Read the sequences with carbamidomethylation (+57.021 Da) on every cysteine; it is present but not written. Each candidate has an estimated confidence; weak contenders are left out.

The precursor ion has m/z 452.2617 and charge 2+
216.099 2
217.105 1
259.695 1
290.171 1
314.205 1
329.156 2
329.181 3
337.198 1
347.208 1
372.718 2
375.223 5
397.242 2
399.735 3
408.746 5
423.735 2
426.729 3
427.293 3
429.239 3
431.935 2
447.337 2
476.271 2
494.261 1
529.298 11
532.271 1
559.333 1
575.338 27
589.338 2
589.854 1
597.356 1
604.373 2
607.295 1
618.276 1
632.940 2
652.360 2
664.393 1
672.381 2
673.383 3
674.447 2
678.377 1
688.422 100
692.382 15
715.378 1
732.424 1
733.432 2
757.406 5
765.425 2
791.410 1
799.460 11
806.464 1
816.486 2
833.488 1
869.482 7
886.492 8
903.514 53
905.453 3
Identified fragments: 216.099 b(2)+, 314.205 internal LK(+72.02), 329.181 b(3)+, 375.223 y(3)+, 399.735 y(6)-H2O++, 408.746 y(6)++, 427.293 internal LK(+72.02)I, 529.298 b(4)+, 575.338 y(4)+, 688.422 y(5)+, 757.406 b(6)+, 799.460 y(6)-NH3+, 816.486 y(6)+, 903.514 precursor+
Top candidate: SQLK(+72.02)IDK (prob. 0.75)

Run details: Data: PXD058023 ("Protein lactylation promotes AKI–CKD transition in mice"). The origin of the sample is Mus musculus. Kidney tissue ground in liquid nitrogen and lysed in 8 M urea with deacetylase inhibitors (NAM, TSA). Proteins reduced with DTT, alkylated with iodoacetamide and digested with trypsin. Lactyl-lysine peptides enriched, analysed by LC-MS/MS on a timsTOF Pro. Experimental condition: material: kidney. Protease: trypsin. The instrument was timsTOF Pro. Multiply charged fragments may be listed at their singly charged m/z, since the data were charge-deconvoluted.